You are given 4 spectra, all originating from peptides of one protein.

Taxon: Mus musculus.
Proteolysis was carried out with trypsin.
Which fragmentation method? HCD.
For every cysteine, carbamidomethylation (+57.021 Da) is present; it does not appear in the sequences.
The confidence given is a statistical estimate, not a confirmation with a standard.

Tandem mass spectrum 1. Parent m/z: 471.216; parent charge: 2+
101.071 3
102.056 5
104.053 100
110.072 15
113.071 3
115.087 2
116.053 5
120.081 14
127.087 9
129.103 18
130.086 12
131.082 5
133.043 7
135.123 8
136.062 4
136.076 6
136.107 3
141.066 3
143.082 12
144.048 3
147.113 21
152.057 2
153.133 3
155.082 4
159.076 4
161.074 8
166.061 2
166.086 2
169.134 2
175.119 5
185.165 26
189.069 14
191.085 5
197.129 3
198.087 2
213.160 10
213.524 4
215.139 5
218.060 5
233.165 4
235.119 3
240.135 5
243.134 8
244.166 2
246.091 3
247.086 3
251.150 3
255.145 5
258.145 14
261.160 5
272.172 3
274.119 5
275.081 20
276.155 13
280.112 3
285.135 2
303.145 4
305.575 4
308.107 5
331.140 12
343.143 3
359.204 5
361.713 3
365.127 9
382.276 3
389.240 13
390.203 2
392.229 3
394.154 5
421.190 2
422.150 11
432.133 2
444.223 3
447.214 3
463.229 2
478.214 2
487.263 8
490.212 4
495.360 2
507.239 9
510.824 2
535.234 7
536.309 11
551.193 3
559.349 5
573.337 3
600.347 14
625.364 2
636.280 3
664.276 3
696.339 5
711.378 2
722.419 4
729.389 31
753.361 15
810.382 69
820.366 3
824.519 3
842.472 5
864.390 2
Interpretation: MGGCFLEK [very high]
Peaks accounted for: 102.06 E immonium | 104.05 M immonium | 120.08 F immonium | 129.10 y1-H2O | 130.09 y1-NH3 | 133.04 C(cam) immonium | 147.11 y1 | 161.07 a2 | 189.07 b2 | 246.09 b3 | 258.15 y2-H2O | 275.08 internal GGC | 276.16 y2 | 365.13 internal GCF | 389.24 y3 | 390.20 internal FLE | 421.19 internal CFL | 422.15 internal GGCF | 478.21 internal GCFL | 536.31 y4 | 696.34 y5 | 753.36 y6 | 810.38 y7

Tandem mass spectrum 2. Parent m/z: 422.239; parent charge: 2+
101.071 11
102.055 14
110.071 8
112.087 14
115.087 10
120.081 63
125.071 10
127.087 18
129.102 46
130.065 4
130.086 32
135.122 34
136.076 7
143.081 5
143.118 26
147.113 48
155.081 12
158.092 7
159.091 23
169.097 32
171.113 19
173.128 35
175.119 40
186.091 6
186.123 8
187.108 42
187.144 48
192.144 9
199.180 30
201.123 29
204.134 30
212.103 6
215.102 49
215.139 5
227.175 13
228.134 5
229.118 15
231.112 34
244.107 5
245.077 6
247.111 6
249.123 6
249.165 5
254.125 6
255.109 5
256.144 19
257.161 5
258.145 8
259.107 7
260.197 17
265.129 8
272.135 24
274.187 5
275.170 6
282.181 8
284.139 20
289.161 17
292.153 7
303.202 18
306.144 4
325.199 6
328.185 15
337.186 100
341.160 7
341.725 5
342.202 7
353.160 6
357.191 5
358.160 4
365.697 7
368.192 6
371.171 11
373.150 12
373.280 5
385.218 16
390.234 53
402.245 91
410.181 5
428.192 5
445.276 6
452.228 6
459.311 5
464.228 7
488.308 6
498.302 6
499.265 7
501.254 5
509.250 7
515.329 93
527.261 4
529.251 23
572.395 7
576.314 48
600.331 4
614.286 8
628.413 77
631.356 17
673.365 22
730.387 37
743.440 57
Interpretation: LGPWSVGK [very high]
Peaks accounted for: 129.10 y1-H2O | 130.09 y1-NH3 | 143.12 a2 | 147.11 y1 | 159.09 W immonium | 171.11 b2 | 186.12 y2-H2O | 187.11 y2-NH3 | 204.13 y2 | 303.20 y3 | 328.19 y6-H2O++ | 337.19 y6++ | 341.16 internal GPW | 353.16 internal PWS-H2O | 365.70 y7++ | 371.17 internal PWS | 390.23 y4 | 428.19 internal GPWS | 527.26 internal PWSVG | 576.31 y5 | 673.37 y6 | 730.39 y7

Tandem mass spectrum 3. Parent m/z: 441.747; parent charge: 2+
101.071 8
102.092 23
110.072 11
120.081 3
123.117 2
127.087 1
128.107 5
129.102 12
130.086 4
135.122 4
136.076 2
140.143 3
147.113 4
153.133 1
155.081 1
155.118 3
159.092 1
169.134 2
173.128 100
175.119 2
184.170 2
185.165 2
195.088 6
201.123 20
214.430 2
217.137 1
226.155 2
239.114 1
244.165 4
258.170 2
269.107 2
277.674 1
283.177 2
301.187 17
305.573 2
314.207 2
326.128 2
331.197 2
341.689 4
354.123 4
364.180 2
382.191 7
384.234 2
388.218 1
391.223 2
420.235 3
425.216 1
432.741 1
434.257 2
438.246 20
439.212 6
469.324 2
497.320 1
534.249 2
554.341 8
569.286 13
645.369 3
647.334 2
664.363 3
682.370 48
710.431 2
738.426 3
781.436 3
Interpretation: TVLMHGPK [very high]
Peaks accounted for: 110.07 H immonium | 127.09 internal GP-CO | 129.10 y1-H2O | 130.09 y1-NH3 | 147.11 y1 | 155.08 internal GP | 173.13 a2 | 195.09 internal HG | 201.12 b2 | 226.16 y2-H2O | 244.17 y2 | 269.11 internal MH | 283.18 y3-H2O | 301.19 y3 | 314.21 b3 | 326.13 internal MHG | 341.69 y6++ | 382.19 internal LMH | 391.22 y7++ | 420.24 y4-H2O | 432.74 precursor-H2O++ | 438.25 y4 | 439.21 internal LMHG | 569.29 y5 | 682.37 y6 | 781.44 y7

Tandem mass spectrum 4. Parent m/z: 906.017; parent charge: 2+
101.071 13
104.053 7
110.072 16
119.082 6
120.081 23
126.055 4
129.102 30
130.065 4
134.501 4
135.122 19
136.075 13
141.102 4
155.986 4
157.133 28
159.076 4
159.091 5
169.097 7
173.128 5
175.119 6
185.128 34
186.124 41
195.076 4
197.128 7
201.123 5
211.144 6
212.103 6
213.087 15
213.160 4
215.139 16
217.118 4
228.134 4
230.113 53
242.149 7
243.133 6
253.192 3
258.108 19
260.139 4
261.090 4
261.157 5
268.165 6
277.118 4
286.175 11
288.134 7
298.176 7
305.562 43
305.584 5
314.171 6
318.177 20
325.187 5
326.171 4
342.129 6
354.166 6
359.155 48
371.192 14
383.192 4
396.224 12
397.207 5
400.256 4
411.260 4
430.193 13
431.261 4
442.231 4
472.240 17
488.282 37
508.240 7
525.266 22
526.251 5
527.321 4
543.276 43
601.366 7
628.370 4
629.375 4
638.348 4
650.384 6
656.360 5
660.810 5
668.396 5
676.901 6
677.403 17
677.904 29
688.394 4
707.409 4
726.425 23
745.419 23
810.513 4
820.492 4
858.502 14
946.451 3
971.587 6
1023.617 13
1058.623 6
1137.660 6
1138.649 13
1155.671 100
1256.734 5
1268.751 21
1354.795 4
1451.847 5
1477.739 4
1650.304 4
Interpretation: AITQELPSLLGSIGLGKN [very high]
Peaks accounted for: 101.07 Q immonium | 157.13 a2 | 185.13 b2 | 228.13 internal GLG | 261.16 y2 | 268.17 b3-H2O | 286.18 b3 | 298.18 internal LPS | 318.18 y3 | 359.16 internal TQE | 371.19 internal QEL | 396.22 b4-H2O | 397.21 b4-NH3 | 411.26 internal LPSL | 431.26 y4 | 472.24 internal ITQE | 488.28 y5 | 525.27 b5-H2O | 526.25 b5-NH3 | 543.28 b5 | 601.37 y6 | 628.37 a6 | 638.35 b6-H2O | 656.36 b6 | 688.39 y7 | 745.42 y8 | 858.50 y9 | 971.59 y10 | 1058.62 y11 | 1137.66 y12-H2O | 1138.65 y12-NH3 | 1155.67 y12 | 1268.75 y13

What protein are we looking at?
Sarcalumenin (Srl, Q7TQ48).

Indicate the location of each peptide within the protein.
LGPWSVGK (98-105), TVLMHGPK (134-141), MGGCFLEK (422-429), AITQELPSLLGSIGLGKN (433-450).

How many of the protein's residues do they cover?
The peptides include 42 of the 472 residues of the protein (9%).